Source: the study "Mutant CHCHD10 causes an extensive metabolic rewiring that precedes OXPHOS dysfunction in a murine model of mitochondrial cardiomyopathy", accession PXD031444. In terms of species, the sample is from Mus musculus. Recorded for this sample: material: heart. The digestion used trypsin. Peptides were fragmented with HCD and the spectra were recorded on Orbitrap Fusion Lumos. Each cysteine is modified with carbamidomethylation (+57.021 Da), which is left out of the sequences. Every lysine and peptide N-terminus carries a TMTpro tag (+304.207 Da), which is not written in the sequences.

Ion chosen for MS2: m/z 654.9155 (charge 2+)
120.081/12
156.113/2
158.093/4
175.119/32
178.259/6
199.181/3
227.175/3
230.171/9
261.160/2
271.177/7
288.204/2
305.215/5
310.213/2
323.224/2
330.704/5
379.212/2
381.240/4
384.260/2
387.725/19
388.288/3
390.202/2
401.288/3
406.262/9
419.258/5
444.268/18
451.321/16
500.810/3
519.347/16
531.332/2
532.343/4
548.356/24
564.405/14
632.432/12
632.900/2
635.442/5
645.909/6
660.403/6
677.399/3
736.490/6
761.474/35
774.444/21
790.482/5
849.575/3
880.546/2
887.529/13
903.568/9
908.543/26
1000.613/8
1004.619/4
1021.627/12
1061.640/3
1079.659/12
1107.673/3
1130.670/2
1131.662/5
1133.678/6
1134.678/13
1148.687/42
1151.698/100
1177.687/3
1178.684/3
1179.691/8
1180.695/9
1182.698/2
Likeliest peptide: TLIEFLLR
Confidence: secure, 99%
Modified residues: only the fixed ones | Molecular formula: C56[13C]7H106N12[15N]2O15 | Error: +2.0 ppm | Share of listed intensity explained: 37% | Cleavages seen: 7 of 7 | Protein: Cytosol aminopeptidase (Lap3, Q9CPY7) | Residues: 506-513 | Species: Mus musculus | Observed mass: 1307.816 Da
Explained peaks: 761.474 [b4], 175.119 [y1], 908.543 [b5], 548.356 [y4], 519.347 [b2], 632.432 [b3], 120.081 [immonium F], 1021.627 [b6], 406.262 [b1], 903.568 [y7], 271.177 [y2-NH3], 645.909 [prec-H2O^2], 305.215 [cleaved tag], 790.482 [y6], 158.093 [y1-NH3], 677.399 [y5], 401.288 [y3], 288.204 [y2], 880.546 [a5], 384.260 [y3-NH3], 390.202 [internal IEF], 531.332 [y4-NH3]
Further peaks fit a co-eluting peptide: NLQNLLILTAIK/3 at m/z 654.76, with 451.321 [y1], 532.343 [b2], 564.405 [y2], 635.442 [y3], 660.403 [b3], 736.490 [y4], 774.444 [b4], 849.575 [y5], 887.529 [b5], 1000.613 [b6]